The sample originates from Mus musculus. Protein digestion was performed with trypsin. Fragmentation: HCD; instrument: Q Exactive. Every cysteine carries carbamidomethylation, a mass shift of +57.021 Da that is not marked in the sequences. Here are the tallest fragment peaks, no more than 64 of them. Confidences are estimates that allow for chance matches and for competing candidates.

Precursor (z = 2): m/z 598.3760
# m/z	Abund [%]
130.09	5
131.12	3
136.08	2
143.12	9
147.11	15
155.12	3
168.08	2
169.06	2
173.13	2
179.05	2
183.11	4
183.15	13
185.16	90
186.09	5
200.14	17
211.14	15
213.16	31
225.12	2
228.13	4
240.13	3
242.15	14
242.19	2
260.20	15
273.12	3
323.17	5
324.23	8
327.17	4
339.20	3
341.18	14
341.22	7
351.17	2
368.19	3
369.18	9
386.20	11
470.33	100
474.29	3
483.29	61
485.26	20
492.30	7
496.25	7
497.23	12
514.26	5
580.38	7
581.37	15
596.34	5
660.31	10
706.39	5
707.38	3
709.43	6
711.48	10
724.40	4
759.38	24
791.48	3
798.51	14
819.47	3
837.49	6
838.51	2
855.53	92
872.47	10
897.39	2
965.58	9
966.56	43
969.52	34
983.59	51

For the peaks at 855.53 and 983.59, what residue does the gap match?
The spacing comes out at 128.06. That corresponds to glutamine (Q), residue mass 128.06.

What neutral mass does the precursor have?
That works out to 1194.737 Da: (m/z − 1.00728) × 2.

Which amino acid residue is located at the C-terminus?
Lysine, written K.

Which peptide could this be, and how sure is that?
VIQGSLQPIIK [secure, 99%]

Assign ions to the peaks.
147.11,y1
260.20,y2
470.33,y4
711.48,y6
798.51,y7
855.53,y8
983.59,y9
492.30,y9(2+)
213.16,b2
341.22,b3
130.09,y1-NH3
242.19,y2-H2O
581.37,y5-NH3
838.51,y8-NH3
965.58,y9-H2O
966.56,y9-NH3
483.29,y9-H2O(2+)
185.16,a2
183.15,PI-CO internal
186.09,QG internal
211.14,PI internal
242.15,IQ internal
273.12,QGS internal
324.23,PII internal
339.20,LQP internal
386.20,IQGS internal